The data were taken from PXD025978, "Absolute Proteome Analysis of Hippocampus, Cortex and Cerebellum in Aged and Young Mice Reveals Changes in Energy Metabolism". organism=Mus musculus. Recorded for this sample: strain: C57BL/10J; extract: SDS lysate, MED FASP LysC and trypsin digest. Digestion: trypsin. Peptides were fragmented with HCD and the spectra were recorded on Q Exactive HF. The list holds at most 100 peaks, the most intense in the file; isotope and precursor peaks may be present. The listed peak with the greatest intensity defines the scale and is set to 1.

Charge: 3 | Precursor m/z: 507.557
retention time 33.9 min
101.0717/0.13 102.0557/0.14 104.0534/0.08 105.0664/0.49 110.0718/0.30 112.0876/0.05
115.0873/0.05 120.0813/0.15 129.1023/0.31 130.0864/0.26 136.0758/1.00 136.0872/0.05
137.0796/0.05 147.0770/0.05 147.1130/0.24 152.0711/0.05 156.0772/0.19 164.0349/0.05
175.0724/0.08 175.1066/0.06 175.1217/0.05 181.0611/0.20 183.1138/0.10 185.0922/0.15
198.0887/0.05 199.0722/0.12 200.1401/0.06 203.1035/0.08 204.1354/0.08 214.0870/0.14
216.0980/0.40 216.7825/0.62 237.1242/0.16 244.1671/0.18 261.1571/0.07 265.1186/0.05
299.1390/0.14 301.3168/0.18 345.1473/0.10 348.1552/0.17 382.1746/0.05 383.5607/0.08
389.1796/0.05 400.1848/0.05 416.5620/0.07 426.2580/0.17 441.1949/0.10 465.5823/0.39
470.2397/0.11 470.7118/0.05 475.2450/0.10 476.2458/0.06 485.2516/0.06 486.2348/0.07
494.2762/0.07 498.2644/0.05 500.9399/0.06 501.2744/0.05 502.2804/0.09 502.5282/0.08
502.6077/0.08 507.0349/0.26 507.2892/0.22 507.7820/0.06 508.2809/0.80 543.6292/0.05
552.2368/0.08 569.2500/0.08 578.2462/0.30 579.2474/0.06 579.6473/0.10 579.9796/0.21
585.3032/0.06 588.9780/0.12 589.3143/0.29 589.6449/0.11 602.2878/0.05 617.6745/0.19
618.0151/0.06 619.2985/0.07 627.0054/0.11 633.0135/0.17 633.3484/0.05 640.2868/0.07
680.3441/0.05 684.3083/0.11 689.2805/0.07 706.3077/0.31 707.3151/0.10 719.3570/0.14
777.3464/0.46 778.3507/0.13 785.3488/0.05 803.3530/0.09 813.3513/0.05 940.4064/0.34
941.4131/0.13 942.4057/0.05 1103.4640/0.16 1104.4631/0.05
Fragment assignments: [(156.08, "y1 +H"), (475.25, "y3 +YR"), (578.25, "y4 +C"), (706.31, "y5 +Q"), (777.35, "y6 +A"), (389.18, "y6++"), (940.41, "y7 +Y"), (470.71, "y7++"), (1103.46, "y8 +Y"), (552.24, "y8++"), (216.10, "b2 +SQ"), (689.28, "y5-NH3"), (345.15, "y5-NH3++"), (198.09, "b2-H2O"), (199.07, "b2-NH3"), (299.14, "b3-H2O"), (400.18, "b4-H2O"), (101.07, "imm(Q)"), (110.07, "imm(H)"), (112.09, "imm(R-NH3)"), (136.08, "imm(Y)"), (137.08, "imm(Y) iso1"), (476.25, "y3 iso1"), (579.25, "y4 iso1"), (707.32, "y5 iso1"), (778.35, "y6 iso1"), (941.41, "y7 iso1"), (1104.46, "y8 iso1")]
Hits:
- SQTTYYAQCYRH: near certain, 99%
Modified residues: none | Elemental formula: C66H93N19O21S | Theoretical neutral mass: 1519.6514 Da | Bonds covered: 8 of 11 | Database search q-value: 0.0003 | From protein: Endophilin-B2 (Sh3glb2, Q8R3V5) | Position in protein: 259-270 | Protein's organism: Mus musculus | Measured neutral mass: 1519.649 Da | Cleavage: one end was not made by the enzyme